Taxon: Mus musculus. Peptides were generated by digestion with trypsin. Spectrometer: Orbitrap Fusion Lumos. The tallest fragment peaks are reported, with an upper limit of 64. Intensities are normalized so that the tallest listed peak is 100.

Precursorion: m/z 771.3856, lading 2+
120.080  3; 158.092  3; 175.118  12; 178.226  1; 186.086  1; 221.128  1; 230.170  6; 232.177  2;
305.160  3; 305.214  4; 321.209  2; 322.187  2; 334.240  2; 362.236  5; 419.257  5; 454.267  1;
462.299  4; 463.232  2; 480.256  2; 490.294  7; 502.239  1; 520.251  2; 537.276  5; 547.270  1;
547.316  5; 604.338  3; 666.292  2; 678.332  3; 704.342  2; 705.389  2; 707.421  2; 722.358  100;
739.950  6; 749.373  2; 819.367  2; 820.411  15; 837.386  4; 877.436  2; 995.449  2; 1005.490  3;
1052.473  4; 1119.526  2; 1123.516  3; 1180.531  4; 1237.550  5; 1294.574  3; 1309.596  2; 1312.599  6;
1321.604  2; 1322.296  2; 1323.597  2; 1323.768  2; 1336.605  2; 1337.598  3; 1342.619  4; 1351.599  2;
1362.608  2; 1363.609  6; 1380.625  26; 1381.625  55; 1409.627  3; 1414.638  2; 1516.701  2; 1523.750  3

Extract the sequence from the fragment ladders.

The neutral mass is 1540.757 Da for the 2+ precursor at m/z 771.3856.

y series | from C-terminus | start H2O + H+ (19.018):
y1 175.118: +156.100 = R
y2 322.187: +147.069 = F
y4 480.256: +158.069 = a mass that would fit A + S, or G + T
y5 537.276: +57.020 = G
y7 722.358: +185.082 = a mass that would fit A + N, or G + Q
y8 837.386: +115.028 = D
y10 995.449: +158.063 = a mass that would fit A + S, or G + T
y11 1052.473: +57.024 = G
y12 1123.516: +71.043 = A
y13 1180.531: +57.015 = G
From the last y ion up to MH+: 361.23 = G with the terminal +304.21

b series | from N-terminus | start H+ (1.007):
b1 362.236: +361.229 = G with the terminal +304.21
b2 419.257: +57.021 = G
b3 490.294: +71.037 = A
b4 547.316: +57.022 = G
b5 604.338: +57.022 = G
b6 705.389: +101.051 = T
b7 820.411: +115.022 = D
b8 877.436: +57.025 = G
b9 1005.490: +128.054 = Q
b? 1119.526: +114.036 = a gap consistent with N, or G + G
Gap between the last b ion and the whole peptide (MH+, less water): 404.23 = unidentified residues

Across the two ladders, b 1119.526 to the complement of y 480.256: 57.01 = G
Across the two ladders, b 1119.526 to the complement of y 322.187: 101.06 = T

[+304.2071]-GGAGGTDGQGGTFR is the matched peptide, and its calculated mass is 1540.755 Da.

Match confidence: 0.99
Assignments: 175.118: y1 | 322.187: y2 | 480.256: y4 | 537.276: y5 | 722.358: y7 | 837.386: y8 | 995.449: y10 | 1052.473: y11 | 1123.516: y12 | 1180.531: y13 | 362.236: b1 | 419.257: b2 | 490.294: b3 | 547.316: b4 | 604.338: b5 | 705.389: b6 | 820.411: b7 | 877.436: b8 | 1005.490: b9 | 1119.526: b11 | 158.092: y1-NH3 | 305.160: y2-NH3 | 463.232: y4-NH3 | 520.251: y5-NH3 | 704.342: y7-H2O | 819.367: y8-H2O | 334.240: a1 | 462.299: a3 | 186.086: GQ internal | 120.080: immonium F | 305.214: whole tag